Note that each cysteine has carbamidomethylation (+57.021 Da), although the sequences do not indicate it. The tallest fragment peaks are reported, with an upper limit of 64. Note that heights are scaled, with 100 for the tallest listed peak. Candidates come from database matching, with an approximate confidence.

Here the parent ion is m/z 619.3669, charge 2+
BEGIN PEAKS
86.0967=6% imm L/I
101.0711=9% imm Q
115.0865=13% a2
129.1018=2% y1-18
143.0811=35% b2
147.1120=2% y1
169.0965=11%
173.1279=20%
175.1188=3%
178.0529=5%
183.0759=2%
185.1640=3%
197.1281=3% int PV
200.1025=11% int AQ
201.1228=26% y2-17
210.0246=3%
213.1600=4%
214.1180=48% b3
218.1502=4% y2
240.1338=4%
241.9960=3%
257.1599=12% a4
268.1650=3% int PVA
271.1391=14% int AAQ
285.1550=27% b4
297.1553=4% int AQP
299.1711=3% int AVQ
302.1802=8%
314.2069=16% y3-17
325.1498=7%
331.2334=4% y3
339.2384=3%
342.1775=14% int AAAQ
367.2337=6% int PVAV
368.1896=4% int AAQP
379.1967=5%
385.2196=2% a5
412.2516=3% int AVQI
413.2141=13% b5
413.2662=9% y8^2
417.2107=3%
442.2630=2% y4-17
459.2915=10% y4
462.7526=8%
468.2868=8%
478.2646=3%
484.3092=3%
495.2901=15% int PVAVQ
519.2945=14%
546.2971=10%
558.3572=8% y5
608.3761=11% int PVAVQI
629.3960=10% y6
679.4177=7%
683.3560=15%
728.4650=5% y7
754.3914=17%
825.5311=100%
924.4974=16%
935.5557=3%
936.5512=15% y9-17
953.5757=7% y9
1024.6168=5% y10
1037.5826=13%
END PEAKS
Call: AAAAQPVAVQIAK (99%)
Mods: none
Monoisotopic mass: 1236.7190 Da
Error: +0.2 ppm
Share of listed intensity explained: 56%
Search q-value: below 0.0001
Source protein: Phosphocarrier protein HPr (RAM_13850, A0A9R0NV85)
Organism: Amycolatopsis mediterranei
Measured neutral mass: 1236.719 Da
Order not shown by the fragments: none
Another precursor seems to contribute: TVLVAAHGNSLR (2+), giving y1 175.1188, b5 484.3092, y5 546.2971, y6 683.3560, y7 754.3914, y9 924.4974, y10 1037.5826

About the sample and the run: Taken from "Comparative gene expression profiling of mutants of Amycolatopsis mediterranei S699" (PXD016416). Material from Amycolatopsis mediterranei S699 was analysed. Experimental condition: material: cells. Proteins were cut into peptides with trypsin. MS/MS acquired on Q Exactive.